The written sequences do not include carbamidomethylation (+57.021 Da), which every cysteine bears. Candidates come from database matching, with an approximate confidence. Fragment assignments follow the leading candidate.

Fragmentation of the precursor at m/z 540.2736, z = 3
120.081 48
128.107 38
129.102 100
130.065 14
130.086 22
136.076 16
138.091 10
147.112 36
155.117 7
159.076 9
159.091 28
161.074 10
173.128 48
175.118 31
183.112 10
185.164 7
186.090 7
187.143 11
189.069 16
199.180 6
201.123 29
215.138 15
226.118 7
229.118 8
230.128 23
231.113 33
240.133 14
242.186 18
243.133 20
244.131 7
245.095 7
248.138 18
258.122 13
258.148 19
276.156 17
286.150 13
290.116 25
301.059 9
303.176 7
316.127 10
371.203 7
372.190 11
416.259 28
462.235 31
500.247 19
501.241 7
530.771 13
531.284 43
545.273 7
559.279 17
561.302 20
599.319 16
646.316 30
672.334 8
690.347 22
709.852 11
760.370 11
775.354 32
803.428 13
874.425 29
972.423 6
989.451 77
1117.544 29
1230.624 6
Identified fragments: 175.12: y1 +R; 303.18: y2 +Q; 416.26: y3 +L; 531.28: y4 +D; 646.32: y5 +D; 775.35: y6 +E; 874.43: y7 +V; 989.45: y8 +D; 1117.54: y9 +K; 559.28: y9(2+); 1230.62: y10 +L; 709.85: y12(2+) +GM; 760.37: y13(2+) +T; 201.12: b2 +VT; 258.15: b3 +G; 286.15: y2-NH3; 972.42: y8-NH3; 672.33: y11-H2O(2+); 183.11: b2-H2O; 240.13: b3-H2O; 173.13: a2; 290.12: TGM internal
Peptide: VTGMLKDVEDDLQR
Conf.: 99%
Competing matches: none
Formula: C67H115N19O25S; Calculated mass: 1617.8032 Da; Error: -2.6 ppm; Explained intensity: 41%; Backbone bonds with an ion: 13 of 13; Protein match: N-alpha-acetyltransferase 35, NatC auxiliary subunit (Naa35, Q6PHQ8); Species: Mus musculus; Order not fixed by the main ion series: none
Likely also present: QFLEVWEK, 2+, precursor 539.78. Ions: 147.11: y1; 276.16: y2; 462.24: y3; 561.30: y4; 690.35: y5; 803.43: y6

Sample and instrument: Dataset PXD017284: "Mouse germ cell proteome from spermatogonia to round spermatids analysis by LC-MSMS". The sample originates from Mus musculus. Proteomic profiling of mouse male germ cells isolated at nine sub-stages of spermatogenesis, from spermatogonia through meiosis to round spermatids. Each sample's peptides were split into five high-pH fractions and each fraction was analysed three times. The sample: material: male germ cells; time: round spermatids; fraction: fraction 1. Peptides were generated by digestion with trypsin. Spectra were recorded on Q Exactive HF using HCD fragmentation.